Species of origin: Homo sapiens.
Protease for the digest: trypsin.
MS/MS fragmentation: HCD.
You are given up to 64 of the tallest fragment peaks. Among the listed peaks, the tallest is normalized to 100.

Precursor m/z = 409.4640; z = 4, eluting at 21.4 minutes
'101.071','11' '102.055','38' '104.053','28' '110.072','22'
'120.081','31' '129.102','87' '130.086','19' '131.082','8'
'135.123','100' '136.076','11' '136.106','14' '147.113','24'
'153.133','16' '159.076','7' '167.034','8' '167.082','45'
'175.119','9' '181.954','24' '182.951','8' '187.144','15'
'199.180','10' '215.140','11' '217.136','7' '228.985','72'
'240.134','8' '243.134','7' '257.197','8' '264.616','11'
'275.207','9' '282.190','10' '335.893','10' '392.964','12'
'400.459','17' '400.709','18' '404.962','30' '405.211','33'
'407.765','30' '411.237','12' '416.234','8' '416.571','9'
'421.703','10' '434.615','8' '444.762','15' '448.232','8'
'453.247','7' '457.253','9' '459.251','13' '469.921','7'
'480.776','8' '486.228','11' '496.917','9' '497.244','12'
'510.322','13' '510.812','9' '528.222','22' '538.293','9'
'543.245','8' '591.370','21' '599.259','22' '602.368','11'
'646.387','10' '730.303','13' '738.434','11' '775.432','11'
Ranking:
* QMERAMLENEKKK (99%)
PTMs: none | Elemental formula: C67H119N21O22S2 | Monoisotopic mass: 1633.8280 Da | Backbone bonds with an ion: 7 of 12 | Source protein: Moesin (MSN, P26038) | Taxon: Homo sapiens
Assigned peaks:
'101.071','11'[a1] '102.055','38'[E immonium] '104.053','28'[M immonium] '110.072','22'[?]
'120.081','31'[?] '129.102','87'[y1-H2O] '130.086','19'[y1-NH3] '131.082','8'[?]
'135.123','100'[?] '136.076','11'[?] '136.106','14'[?] '147.113','24'[y1]
'153.133','16'[?] '159.076','7'[?] '167.034','8'[?] '167.082','45'[?]
'175.119','9'[?] '181.954','24'[?] '182.951','8'[?] '187.144','15'[?]
'199.180','10'[?] '215.140','11'[?] '217.136','7'[?] '228.985','72'[?]
'240.134','8'[?] '243.134','7'[?] '257.197','8'[y2-H2O] '264.616','11'[b4-NH3²⁺]
'275.207','9'[y2] '282.190','10'[?] '335.893','10'[?] '392.964','12'[?]
'400.459','17'[?] '400.709','18'[?] '404.962','30'[precursor-H2O⁴⁺] '405.211','33'[precursor-NH3⁴⁺]
'407.765','30'[?] '411.237','12'[?] '416.234','8'[y10³⁺] '416.571','9'[y10³⁺ iso1]
'421.703','10'[b7-H2O²⁺] '434.615','8'[?] '444.762','15'[y7²⁺] '448.232','8'[?]
'453.247','7'[?] '457.253','9'[?] '459.251','13'[y11³⁺] '469.921','7'[?]
'480.776','8'[?] '486.228','11'[b8-H2O²⁺] '496.917','9'[b12³⁺] '497.244','12'[?]
'510.322','13'[?] '510.812','9'[?] '528.222','22'[b4-NH3] '538.293','9'[?]
'543.245','8'[b9-H2O²⁺] '591.370','21'[?] '599.259','22'[b5-NH3] '602.368','11'[?]
'646.387','10'[y5] '730.303','13'[b6-NH3] '738.434','11'[?] '775.432','11'[y6]